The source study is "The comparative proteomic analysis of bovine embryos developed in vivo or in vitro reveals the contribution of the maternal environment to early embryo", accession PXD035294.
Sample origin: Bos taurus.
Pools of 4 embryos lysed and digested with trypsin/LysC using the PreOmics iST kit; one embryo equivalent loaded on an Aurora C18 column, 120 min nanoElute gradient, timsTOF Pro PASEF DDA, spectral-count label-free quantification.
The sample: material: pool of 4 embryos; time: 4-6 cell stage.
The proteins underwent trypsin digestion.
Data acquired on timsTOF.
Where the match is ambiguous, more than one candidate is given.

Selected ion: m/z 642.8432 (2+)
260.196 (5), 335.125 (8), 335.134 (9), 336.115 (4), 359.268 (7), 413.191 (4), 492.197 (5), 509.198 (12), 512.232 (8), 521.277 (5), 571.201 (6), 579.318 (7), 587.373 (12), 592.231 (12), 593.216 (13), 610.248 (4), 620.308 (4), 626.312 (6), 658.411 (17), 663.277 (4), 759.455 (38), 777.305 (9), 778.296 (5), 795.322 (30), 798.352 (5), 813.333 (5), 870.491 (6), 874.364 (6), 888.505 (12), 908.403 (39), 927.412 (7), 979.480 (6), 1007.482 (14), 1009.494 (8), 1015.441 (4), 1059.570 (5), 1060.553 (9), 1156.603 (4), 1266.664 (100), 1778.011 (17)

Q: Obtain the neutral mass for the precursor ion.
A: By the relation M = (m/z − 1.00728) × 2, M is 1283.672 Da.

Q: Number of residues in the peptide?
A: 12 residues.

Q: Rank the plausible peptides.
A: QPGNETADIVLK (99%)

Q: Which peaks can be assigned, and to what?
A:
260.196: y2
359.268: y3
509.198: b5-NH3
521.277: y10-H2O^2
587.373: y5
610.248: b6-NH3
658.411: y6
759.455: y7
795.322: b8-H2O
813.333: b8
870.491: y8-H2O
888.505: y8
908.403: b9-H2O
1007.482: b10-H2O
1059.570: y10
1156.603: y11

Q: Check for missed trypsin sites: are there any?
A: Missed sites: 0.

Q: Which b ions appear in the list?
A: b8.

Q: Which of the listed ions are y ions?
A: y2, y3, y5, y6, y7, y8, y10 and y11.